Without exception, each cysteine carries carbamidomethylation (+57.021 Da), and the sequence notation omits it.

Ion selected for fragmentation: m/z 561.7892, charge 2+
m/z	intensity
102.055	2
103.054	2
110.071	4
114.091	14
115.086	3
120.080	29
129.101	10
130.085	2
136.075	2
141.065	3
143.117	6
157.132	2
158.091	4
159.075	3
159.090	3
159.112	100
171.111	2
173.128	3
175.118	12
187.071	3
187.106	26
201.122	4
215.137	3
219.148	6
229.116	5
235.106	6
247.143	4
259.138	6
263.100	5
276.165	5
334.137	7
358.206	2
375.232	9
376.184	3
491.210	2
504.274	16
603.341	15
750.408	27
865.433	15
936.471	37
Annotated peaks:
* 175.118 = y1 +R
* 276.165 = y2 +T
* 375.232 = y3 +V
* 504.274 = y4 +E
* 603.341 = y5 +V
* 750.408 = y6 +F
* 865.433 = y7 +D
* 936.471 = y8 +A
* 187.106 = b2 +SV
* 158.091 = y1-NH3
* 259.138 = y2-NH3
* 358.206 = y3-NH3
* 159.112 = a2
* 143.117 = internal VA-CO
* 159.075 = internal AD-CO
* 171.111 = internal VA
* 173.128 = internal VT-CO
* 187.071 = internal AD
* 201.122 = internal VT
* 219.148 = internal FV-CO
* 229.116 = internal VE
* 235.106 = internal DF-CO
* 247.143 = internal FV
* 263.100 = internal DF
* 334.137 = internal ADF
* 376.184 = internal FVE
* 491.210 = internal DFVE
* 102.055 = Imm-E
* 120.080 = Imm-F
Likeliest peptide: SVADFVEVTR, 99%
Molecular formula: C49H79N13O17
Matched intensity: 88%
Taxon: Streptomyces coelicolor
Specificity: one end was not made by the enzyme

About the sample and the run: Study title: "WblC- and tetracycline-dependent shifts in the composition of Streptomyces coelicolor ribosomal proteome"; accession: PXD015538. The analysed material came from Streptomyces coelicolor A3(2). The enzyme used for digestion was trypsin. Data were collected with HCD fragmentation on Q Exactive.